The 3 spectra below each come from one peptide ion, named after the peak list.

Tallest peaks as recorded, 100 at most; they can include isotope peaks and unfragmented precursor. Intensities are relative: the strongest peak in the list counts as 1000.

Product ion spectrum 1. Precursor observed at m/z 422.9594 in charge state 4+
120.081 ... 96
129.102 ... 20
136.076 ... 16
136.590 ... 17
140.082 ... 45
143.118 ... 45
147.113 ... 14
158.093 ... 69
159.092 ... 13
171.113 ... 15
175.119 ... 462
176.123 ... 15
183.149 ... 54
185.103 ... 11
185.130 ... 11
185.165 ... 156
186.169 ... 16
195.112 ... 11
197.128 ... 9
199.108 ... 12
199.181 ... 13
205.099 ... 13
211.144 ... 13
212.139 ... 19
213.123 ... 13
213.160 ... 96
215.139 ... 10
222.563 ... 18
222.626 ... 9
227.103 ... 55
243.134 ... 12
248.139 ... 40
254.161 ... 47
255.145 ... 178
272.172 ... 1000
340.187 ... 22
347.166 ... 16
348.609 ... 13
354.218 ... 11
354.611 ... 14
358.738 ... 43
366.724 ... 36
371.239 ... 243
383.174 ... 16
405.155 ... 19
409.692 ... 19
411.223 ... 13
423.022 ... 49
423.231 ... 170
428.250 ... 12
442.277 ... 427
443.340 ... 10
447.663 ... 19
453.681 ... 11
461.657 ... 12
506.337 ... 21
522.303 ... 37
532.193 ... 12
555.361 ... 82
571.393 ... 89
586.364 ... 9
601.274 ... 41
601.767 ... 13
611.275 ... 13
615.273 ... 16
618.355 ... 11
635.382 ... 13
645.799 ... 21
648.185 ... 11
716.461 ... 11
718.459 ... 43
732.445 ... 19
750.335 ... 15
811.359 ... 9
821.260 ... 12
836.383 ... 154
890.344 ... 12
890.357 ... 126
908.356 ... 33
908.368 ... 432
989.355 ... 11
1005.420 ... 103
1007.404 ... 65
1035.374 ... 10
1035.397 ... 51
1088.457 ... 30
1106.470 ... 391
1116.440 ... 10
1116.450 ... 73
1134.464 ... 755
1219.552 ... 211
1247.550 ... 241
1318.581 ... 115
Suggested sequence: VLVDGPSSDPELAVPR plus a calcium ion in place of two protons (+37.947 Da), site not determined
How sure: 0.90
From protein: Large ribosomal subunit protein eL14 domain-containing protein (BJF96_g8771, A0A2J8E1S0)
Protein positions: 44-59
Protein's organism: Verticillium dahliae
Measured neutral mass: 1687.808 Da
Peaks accounted for: 272.172 [y2]; 1134.464 [b11]; 175.119 [y1]; 908.368 [b9]; 442.277 [y4]; 1106.470 [a11]; 371.239 [y3]; 1247.550 [b12]; 1219.552 [a12]; 255.145 [y2-NH3]; 185.165 [a2]; 890.357 [b9-H2O]; 1318.581 [b13]; 1005.420 [b10]; 213.160 [b2]; 555.361 [y5]; 1116.450 [b11-H2O]; 158.093 [y1-NH3]; 227.103 [int(PE)]; 254.161 [y2-H2O]; 143.118 [int(AV-CO)]; 340.187 [int(PEL)]; 136.590 [y2 2+]; 186.169 [a2 13C]; 171.113 [int(AV)]; 176.123 [y1 13C]; 411.223 [int(PELA)]; 243.134 [int(EL)]; 199.108 [int(PE-CO)]; 185.130 [int(LA)]; 215.139 [int(EL-CO)]; 197.128 [int(VP)]

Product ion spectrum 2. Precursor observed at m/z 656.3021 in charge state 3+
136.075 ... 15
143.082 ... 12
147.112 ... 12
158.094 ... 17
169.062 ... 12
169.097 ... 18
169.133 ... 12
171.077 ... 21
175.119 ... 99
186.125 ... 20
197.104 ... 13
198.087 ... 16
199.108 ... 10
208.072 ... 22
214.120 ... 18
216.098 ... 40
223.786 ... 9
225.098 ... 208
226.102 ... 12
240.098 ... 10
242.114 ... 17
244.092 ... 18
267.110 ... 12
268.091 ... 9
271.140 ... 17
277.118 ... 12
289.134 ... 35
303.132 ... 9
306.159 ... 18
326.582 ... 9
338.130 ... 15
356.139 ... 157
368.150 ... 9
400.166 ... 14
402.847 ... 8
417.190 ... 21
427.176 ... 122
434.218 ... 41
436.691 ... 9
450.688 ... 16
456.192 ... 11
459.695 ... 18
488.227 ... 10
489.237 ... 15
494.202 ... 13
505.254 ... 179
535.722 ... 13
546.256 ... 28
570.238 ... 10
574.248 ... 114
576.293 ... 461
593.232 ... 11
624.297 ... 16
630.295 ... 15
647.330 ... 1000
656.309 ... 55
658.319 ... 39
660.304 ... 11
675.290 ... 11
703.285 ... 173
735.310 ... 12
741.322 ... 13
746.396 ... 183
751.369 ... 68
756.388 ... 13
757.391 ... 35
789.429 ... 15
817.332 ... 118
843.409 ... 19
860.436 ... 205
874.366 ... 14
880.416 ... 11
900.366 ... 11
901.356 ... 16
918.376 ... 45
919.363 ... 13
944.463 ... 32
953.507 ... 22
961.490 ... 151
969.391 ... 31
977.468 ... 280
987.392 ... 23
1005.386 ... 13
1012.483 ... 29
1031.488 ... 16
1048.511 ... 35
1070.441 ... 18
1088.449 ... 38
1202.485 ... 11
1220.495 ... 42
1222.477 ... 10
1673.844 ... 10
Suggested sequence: SHMAFENTSTNVAAAQMR selected as M+1
How sure: 0.99
Measured neutral mass: 1965.884 Da (M+1 peak)
Order taken from the database: S1-H2
Peaks accounted for: 647.330 [y6]; 576.293 [y5]; 225.098 [b2]; 860.436 [y8]; 746.396 [y7]; 505.254 [y4]; 703.285 [b6]; 356.139 [b3]; 961.490 [y9]; 427.176 [b4]; 817.332 [b7]; 574.248 [b5]; 175.119 [y1]; 918.376 [b8]; 1220.495 [b11]; 434.218 [y3]; 216.098 [int(NT)]; 1088.449 [b10-H2O]; 289.134 [y2-NH3]; 1048.511 [y10]; 944.463 [y9-NH3]; 987.392 [b9-H2O]; 417.190 [y3-NH3]; 186.125 [int(NV-CO)]; 843.409 [y8-NH3]; 459.695 [b8 2+]; 214.120 [int(NV)]; 244.092 [int(EN)]; 306.159 [y2]; 158.094 [y1-NH3]; 271.140 [int(AAQ)]; 450.688 [b8-H2O 2+]; 901.356 [b8-NH3]; 1031.488 [y10-NH3]; 198.087 [int(NT-H2O)]; 630.295 [y6-NH3]; 338.130 [b3-H2O]; 400.166 [b7-H2O 2+]; 197.104 [a2]; 494.202 [b9-H2O 2+]; 226.102 [b2 13C]; 277.118 [int(FE)]; 143.082 [int(AA)]; 675.290 [a6]; 1202.485 [b11-H2O]; 900.366 [b8-H2O]; 488.227 [y4-NH3]; 303.132 [int(NTS)]

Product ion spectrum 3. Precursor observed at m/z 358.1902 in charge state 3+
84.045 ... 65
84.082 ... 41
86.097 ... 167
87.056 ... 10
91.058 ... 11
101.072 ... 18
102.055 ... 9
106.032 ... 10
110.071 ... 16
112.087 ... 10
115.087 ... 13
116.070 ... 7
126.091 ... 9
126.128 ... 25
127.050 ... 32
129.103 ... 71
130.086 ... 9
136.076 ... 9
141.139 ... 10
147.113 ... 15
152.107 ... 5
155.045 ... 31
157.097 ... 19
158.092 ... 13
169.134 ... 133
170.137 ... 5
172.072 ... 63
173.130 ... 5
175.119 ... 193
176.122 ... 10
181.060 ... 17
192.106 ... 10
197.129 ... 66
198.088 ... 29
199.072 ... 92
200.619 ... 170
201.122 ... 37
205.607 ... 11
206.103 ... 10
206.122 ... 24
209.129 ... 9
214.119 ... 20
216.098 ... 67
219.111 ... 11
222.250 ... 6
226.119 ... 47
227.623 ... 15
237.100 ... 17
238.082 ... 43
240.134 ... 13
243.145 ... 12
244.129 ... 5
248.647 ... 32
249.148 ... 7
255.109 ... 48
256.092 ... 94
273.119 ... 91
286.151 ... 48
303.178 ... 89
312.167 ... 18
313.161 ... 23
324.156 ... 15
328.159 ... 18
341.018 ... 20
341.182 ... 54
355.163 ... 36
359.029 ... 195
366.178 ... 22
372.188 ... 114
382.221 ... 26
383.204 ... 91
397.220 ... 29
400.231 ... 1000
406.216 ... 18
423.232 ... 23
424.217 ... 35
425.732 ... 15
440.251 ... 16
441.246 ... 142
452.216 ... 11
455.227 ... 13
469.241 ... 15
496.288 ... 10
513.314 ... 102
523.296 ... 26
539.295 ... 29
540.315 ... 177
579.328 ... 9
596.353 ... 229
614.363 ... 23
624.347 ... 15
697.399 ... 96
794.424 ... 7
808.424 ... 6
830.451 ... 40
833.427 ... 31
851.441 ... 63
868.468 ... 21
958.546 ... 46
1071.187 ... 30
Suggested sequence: [Carbamidomethyl]-VGNMTLPQR
How sure: 0.90
Error: -0.7 ppm
Measured neutral mass: 1071.549 Da
Order taken from the database: none
Peaks accounted for: 400.231 [y3]; 596.353 [y5-H2O]; 175.119 [y1]; 200.619 [y3 2+]; 86.097 [L/I immonium]; 513.314 [y4]; 383.204 [y3-NH3]; 303.178 [y2]; 129.103 [a1]; 84.045 [Q-NH3 immonium]; 172.072 [int(GN)]; 286.151 [y2-NH3]; 226.119 [int(PQ)]; 201.122 [y3 2+ 13C]; 248.647 [y4-NH3 2+]; 382.221 [y3-H2O]; 614.363 [y5]; 214.119 [b2]; 157.097 [b1]; 328.159 [b3]; 101.072 [Q immonium]; 440.251 [int(TLPQ)]; 158.092 [y1-NH3]; 176.122 [y1 13C]; 192.106 [y3-NH3 2+]; 112.087 [R-NH3 immonium]; 87.056 [N immonium]; 496.288 [y4-NH3]; 249.148 [y4-NH3 2+ 13C]

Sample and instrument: Sample from Verticillium dahliae JR2. Cleaved with trypsin. For these measurements the instrument was Q Exactive HF. These are deconvoluted peaks, so an ion of higher charge, the precursor included, can appear at its 1+ m/z.